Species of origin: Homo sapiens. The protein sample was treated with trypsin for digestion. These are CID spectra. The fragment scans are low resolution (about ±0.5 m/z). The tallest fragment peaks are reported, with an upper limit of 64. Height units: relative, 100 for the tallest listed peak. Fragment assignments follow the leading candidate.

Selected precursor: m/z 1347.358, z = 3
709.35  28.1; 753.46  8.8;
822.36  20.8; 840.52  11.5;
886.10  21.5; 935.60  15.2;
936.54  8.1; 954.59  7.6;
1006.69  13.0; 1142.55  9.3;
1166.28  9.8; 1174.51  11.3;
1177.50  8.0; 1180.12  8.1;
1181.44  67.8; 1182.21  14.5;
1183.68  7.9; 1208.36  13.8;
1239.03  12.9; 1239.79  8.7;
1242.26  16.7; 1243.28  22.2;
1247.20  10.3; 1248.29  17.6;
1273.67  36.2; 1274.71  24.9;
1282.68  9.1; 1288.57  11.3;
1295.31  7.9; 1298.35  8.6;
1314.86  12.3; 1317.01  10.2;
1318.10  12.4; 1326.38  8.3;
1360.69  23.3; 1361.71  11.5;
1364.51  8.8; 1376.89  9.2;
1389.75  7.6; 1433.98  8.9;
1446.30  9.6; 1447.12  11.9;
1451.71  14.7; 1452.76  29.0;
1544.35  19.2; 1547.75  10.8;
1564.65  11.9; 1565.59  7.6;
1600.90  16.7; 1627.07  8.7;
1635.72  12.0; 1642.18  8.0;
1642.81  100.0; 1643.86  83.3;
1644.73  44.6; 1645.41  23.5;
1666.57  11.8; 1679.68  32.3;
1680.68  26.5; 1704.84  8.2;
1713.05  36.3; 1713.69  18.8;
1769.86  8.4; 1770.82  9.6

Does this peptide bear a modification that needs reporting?
Modifications to report: none.

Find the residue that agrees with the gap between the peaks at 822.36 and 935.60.
The residue mass of leucine or isoleucine (L/I) is 113.08, which matches the gap of 113.24.

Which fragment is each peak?
709.35 (y6), 822.36 (y7 +I), 935.60 (y8 +L), 1273.67 (y11 +PQL), 1360.69 (y12 +S), 1642.81 (y15 +PGQ), 886.10 (y16^2 +K), 1006.69 (y18^2 +LQ), 1181.44 (y20^2 +WY), 1295.31 (y22^2 +LD), 1376.89 (y23^2 +Y), 1433.98 (y24^2 +N), 1713.05 (y29^2), 1769.86 (y30^2 +L), 1180.12 (y30^3), 753.46 (b7), 954.59 (b9 +SN), 1174.51 (b11 +GY), 1288.57 (b12 +N), 1451.71 (b13 +Y), 1564.65 (b14 +L), 1679.68 (b15 +D), 1248.29 (b21^2), 1666.57 (b29^2), 840.52 (b15^2 or b8), 1239.03 (b21-H2O^2 or y21^2), 1600.90 (y27^2 or b28-H2O^2), 936.54 (y8 iso1), 1274.71 (y11 iso1), 1361.71 (y12 iso1), 1565.59 (b14 iso1), 1643.86 (y15 iso1), 1680.68 (b15 iso1)

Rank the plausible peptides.
SSQSLLHSNGYNYLDWYLQKPGQSPQLLIYLGSNR - 0.90

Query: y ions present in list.
y6, y7, y8, y11, y12, y15, y16, y18, y20, y22, y23, y24, y29 and y30.

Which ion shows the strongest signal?
The peak at m/z 1642.81 is the ion y15, which here means the last 15 residues (PGQSPQLLIYLGSNR), charge 1+.